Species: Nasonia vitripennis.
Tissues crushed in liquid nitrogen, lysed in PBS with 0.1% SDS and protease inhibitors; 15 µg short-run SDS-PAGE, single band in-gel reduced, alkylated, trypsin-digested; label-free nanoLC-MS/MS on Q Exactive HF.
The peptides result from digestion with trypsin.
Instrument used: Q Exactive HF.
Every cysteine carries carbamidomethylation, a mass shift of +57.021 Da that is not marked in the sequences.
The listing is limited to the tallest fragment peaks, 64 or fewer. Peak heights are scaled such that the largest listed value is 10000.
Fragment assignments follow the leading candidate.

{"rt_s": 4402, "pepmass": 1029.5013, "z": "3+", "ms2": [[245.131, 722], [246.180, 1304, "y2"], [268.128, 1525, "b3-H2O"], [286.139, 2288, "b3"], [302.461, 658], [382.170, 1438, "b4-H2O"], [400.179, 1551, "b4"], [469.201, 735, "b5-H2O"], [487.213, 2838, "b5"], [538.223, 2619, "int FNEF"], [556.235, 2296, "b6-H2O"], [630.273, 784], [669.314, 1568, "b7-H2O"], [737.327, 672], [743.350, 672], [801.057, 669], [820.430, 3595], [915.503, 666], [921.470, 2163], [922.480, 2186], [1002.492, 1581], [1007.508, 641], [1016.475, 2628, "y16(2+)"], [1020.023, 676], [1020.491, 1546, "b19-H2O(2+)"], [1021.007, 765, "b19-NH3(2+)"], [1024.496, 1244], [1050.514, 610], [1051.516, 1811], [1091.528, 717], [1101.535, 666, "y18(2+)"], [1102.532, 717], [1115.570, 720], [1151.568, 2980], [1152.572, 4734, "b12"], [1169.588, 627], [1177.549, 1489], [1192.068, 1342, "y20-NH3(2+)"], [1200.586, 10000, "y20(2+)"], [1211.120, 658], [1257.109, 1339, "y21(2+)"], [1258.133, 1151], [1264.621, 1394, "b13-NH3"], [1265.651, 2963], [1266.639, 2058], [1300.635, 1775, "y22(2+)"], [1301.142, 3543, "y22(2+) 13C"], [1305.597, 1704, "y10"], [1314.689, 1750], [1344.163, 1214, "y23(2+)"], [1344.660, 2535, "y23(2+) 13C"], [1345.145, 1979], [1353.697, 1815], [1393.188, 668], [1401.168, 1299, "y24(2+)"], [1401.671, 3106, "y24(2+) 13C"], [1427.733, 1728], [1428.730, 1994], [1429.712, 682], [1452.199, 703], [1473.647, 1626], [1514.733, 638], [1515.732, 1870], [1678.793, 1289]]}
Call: [+42.0106]-AATNSSLPTGLPEKKEDEFNEFYTEVK (0.90)
Modified residues: acetylation on the N-terminus
Bond coverage: 10 of 26
Protein's organism: Nasonia vitripennis